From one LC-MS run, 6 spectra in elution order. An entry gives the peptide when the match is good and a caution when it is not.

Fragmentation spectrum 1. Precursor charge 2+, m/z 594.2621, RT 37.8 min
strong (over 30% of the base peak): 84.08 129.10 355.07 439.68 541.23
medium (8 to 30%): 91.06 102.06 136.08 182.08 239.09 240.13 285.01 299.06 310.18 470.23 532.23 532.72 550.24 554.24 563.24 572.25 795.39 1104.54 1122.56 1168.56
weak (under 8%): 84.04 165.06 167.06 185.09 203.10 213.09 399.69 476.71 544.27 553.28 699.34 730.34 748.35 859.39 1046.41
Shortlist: no peptide assigned
Precursor neutral mass: 1186.510 Da

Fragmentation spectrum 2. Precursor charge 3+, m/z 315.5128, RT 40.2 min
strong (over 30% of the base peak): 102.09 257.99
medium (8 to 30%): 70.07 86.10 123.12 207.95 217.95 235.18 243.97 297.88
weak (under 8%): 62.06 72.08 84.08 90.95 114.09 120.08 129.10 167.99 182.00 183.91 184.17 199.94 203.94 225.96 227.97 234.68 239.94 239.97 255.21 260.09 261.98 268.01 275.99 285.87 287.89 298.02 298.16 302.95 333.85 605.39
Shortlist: unknown
Precursor neutral mass: 943.517 Da

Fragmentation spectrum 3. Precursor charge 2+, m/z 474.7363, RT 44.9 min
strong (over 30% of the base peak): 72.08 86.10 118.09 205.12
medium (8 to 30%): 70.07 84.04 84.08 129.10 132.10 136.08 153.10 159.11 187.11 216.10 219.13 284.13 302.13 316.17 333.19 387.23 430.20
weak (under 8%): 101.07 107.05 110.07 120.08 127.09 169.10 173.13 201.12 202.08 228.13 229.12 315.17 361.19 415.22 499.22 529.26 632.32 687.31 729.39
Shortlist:
#1 VSDINSQSV	fairly high, 95%
Share of listed intensity explained: 67%
Protein match: Zinc finger FYVE domain-containing protein 16 (ZFYVE16, Q7Z3T8)
Precursor neutral mass: 947.458 Da
Order not fixed by the main ion series: V1-S2, S6-Q7
Fragment annotation: y1 +V at 118.09, y2 +S at 205.12, b2 +VS at 187.11, b3 +D at 302.13, b4 +I at 415.22, b5 +N at 529.26, y3-H2O at 315.17, b2-H2O at 169.10, b3-H2O at 284.13, a2 at 159.11, a4 at 387.23, int DI-CO at 201.12, int NS at 202.08, int SQ at 216.10, int IN at 228.13, int DI at 229.12, int SDIN at 430.20, Imm-V at 72.08, Imm-Q-NH3 at 84.04, Imm-L/I at 86.10, Imm-Q at 101.07

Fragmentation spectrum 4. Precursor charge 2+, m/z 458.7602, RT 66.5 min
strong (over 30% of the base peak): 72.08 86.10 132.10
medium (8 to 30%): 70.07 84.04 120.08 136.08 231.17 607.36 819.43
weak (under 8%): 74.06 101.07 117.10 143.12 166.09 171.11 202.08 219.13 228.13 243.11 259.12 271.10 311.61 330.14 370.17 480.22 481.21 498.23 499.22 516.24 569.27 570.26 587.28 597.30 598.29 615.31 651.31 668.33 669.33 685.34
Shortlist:
#1 VQNSSVAVL	fairly high, 90%
Share of listed intensity explained: 67%
Protein match: Ankyrin repeat domain-containing protein 17 (ANKRD17, O75179)
Precursor neutral mass: 915.506 Da
Order not fixed by the main ion series: V1-Q2, N3-S5
Fragment annotation: y1 +L at 132.10, y2 +V at 231.17, b2 +VQ at 228.13, b5 +NSS at 516.24, b6 +V at 615.31, b5-H2O at 498.23, b5-NH3 at 499.22, b6-H2O at 597.30, b7-H2O at 668.33, int VA-CO at 143.12, int VA at 171.11, int NS at 202.08, int QN at 243.11, int QNS at 330.14, Imm-V at 72.08, Imm-Q-NH3 at 84.04, Imm-L/I at 86.10, Imm-Q at 101.07

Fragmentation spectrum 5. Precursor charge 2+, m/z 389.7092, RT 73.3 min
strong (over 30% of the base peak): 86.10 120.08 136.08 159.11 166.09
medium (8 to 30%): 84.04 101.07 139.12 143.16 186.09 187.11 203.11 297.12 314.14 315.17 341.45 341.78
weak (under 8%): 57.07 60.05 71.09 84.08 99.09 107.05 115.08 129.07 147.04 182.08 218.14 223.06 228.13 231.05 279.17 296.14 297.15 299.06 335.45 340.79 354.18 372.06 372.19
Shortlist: unknown
Precursor neutral mass: 777.404 Da

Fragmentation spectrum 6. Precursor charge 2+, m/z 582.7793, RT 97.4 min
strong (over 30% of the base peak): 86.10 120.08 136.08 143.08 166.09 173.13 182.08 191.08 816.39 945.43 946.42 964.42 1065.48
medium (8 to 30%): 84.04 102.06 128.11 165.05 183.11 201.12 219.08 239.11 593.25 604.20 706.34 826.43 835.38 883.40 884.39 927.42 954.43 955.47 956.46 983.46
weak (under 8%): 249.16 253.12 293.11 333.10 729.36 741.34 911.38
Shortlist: none found
Precursor neutral mass: 1163.544 Da

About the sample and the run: The sample under study is from Homo sapiens. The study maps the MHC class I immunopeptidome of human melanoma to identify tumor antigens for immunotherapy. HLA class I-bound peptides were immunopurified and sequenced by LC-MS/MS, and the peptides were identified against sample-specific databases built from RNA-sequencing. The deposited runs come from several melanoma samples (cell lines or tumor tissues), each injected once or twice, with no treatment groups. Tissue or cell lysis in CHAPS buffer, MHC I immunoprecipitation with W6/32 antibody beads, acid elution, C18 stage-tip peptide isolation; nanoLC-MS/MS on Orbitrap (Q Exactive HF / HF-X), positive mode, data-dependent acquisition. Experimental condition: extract: MHC class I immunoprecipitated peptides. Protease digestion: not performed.